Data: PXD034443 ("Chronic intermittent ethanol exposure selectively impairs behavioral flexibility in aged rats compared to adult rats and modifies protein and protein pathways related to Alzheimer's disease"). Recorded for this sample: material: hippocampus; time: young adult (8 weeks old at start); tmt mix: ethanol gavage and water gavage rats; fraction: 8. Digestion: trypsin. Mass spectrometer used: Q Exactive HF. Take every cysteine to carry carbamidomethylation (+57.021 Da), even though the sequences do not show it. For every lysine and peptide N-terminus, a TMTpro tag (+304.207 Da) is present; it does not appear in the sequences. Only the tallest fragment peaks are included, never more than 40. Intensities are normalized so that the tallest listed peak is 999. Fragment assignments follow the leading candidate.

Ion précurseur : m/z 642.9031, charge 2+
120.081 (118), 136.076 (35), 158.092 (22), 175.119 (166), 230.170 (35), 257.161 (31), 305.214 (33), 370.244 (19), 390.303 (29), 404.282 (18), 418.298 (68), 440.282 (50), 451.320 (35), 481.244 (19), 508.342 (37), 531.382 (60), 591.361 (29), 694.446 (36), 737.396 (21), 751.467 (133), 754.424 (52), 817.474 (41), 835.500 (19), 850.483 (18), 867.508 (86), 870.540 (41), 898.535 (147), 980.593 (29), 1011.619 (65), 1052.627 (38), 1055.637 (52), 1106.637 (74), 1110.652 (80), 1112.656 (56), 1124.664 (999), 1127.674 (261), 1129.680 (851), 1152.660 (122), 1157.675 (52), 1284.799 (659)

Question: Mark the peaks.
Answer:
| m/z | ion |
|---|---|
| 175.12 | y1 |
| 591.36 | y5 |
| 754.42 | y6 |
| 867.51 | y7 |
| 418.30 | b1 |
| 531.38 | b2 |
| 694.45 | b3 |
| 751.47 | b4 |
| 898.54 | b5 |
| 1011.62 | b6 |
| 158.09 | y1-NH3 |
| 257.16 | y2-NH3 |
| 370.24 | y3-NH3 |
| 737.40 | y6-NH3 |
| 850.48 | y7-NH3 |
| 390.30 | a1 |
| 870.54 | a5 |
| 1284.80 | prec |
| 481.24 | int(LYGF) |
| 120.08 | immonium F |
| 136.08 | immonium Y |
| 305.21 | intact tag |

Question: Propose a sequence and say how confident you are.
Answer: LLYGFLVR, probability 0.99

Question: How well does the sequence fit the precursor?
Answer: Expected m/z 642.9036; deviation -0.8 ppm.

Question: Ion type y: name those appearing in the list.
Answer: y1, y5, y6 and y7.

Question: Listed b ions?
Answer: b1, b2, b3, b4, b5 and b6.